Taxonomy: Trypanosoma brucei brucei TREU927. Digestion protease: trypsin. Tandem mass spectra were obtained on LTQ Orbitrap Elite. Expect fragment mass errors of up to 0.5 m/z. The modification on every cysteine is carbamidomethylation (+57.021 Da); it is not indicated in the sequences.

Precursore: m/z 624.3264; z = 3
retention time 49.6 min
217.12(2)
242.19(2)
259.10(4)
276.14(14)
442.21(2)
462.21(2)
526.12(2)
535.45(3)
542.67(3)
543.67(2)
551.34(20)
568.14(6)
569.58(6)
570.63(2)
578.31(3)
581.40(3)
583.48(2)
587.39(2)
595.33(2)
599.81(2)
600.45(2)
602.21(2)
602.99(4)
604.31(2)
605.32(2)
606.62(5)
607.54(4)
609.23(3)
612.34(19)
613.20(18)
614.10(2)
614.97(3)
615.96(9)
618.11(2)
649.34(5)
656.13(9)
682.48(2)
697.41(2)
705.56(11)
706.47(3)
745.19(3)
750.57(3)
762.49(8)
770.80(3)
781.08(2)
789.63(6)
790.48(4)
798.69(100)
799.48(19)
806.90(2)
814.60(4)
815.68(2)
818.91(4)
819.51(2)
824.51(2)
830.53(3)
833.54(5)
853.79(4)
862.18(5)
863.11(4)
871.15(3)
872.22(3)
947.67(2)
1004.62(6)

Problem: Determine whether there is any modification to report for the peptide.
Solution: Negative.

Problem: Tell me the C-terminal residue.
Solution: K, that is, lysine.

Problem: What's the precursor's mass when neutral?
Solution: From (m/z − 1.00728) × 3 we get 1869.957 Da.

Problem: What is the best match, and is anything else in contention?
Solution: FQWVHSQEFFFLKK, 99%

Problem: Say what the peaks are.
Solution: y4 535.45 | y10++ 656.13 | y11++ +V 705.56 | y12++ +W 798.69 | b2 +FQ 276.14 | b3 +W 462.21

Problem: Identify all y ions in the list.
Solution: y4, y10, y11 and y12.

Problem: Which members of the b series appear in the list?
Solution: b2 and b3.

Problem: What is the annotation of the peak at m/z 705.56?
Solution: That's y11++ at m/z 705.56, in other words the last 11 residues (VHSQEFFFLKK), charge 2+.